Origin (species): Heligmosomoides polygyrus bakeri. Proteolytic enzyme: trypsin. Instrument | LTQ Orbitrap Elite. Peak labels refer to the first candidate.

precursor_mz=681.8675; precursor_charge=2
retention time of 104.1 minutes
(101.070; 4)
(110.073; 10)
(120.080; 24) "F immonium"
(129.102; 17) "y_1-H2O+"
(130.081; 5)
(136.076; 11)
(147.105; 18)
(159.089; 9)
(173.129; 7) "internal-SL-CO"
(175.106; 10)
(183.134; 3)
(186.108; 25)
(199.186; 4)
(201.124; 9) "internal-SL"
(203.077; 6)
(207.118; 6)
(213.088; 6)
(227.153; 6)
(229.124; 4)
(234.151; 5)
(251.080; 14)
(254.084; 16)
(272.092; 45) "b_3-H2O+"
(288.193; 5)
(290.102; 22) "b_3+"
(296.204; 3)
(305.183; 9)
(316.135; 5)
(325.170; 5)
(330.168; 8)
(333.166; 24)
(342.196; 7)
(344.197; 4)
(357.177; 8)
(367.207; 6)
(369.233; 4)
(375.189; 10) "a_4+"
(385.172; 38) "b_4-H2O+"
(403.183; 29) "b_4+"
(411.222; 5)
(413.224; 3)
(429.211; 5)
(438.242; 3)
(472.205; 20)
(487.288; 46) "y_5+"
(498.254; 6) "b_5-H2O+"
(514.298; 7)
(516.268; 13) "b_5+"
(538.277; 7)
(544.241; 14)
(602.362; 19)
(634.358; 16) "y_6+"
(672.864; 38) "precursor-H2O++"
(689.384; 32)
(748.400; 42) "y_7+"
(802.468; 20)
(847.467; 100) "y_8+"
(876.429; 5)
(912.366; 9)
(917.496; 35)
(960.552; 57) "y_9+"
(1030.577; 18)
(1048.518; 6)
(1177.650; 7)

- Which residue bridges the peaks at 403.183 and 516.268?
  Difference 113.085, in line with leucine or isoleucine (L/I) (residue mass 113.084).

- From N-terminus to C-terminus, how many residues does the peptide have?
  13 residues.

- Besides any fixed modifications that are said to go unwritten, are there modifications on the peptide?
  Modifications to report: none.

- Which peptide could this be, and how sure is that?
  DSSLIVNFPGSVK
Certainty: confident, 99%
Other candidates: none

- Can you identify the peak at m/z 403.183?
  m/z 403.183 is due to b_4+, that is, the first 4 residues (DSSL), charge 1+.

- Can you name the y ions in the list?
  y5, y6, y7, y8 and y9.